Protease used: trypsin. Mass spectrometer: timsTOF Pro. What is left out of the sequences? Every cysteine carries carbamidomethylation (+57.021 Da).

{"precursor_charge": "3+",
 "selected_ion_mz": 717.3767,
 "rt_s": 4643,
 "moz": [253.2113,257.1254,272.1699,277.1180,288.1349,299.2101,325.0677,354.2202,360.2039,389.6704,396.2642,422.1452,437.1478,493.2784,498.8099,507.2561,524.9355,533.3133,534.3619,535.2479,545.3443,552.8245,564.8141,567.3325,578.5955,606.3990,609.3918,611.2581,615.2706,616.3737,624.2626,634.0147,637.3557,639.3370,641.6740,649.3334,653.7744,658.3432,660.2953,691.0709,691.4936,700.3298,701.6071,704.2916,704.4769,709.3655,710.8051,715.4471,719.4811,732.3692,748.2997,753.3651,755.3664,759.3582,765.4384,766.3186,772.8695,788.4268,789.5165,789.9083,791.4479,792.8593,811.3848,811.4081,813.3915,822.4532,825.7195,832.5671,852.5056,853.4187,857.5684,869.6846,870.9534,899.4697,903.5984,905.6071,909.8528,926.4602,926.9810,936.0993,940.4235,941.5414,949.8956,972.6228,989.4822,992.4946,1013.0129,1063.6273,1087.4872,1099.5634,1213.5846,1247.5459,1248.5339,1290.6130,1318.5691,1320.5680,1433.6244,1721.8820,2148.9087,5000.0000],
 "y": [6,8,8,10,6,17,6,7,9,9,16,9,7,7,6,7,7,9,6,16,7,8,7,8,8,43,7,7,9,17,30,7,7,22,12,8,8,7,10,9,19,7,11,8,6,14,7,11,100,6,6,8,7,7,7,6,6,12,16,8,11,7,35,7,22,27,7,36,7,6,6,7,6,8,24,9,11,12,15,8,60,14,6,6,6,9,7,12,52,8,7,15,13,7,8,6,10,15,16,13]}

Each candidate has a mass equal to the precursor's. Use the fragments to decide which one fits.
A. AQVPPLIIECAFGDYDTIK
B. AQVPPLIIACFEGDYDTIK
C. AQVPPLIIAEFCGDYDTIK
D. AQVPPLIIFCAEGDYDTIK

Pick B, AQVPPLIIACFEGDYDTIK. Match counts for b and y ions: 6 for A, 10 for B, 8 for C and 7 for D.

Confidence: 0.90
Labelled peaks:
ion	m/z
int(CFE)	437.1478
b5	493.2784
int(PPLII)	534.3619
y9-H2O^2+	535.2479
y10-H2O^2+	615.2706
y10^2+	624.2626
y5	639.3370
y13^2+	772.8695
y7	811.3848
y16^2+	926.4602
y8	940.4235
y9	1087.4872
y10	1247.5459
y11	1318.5691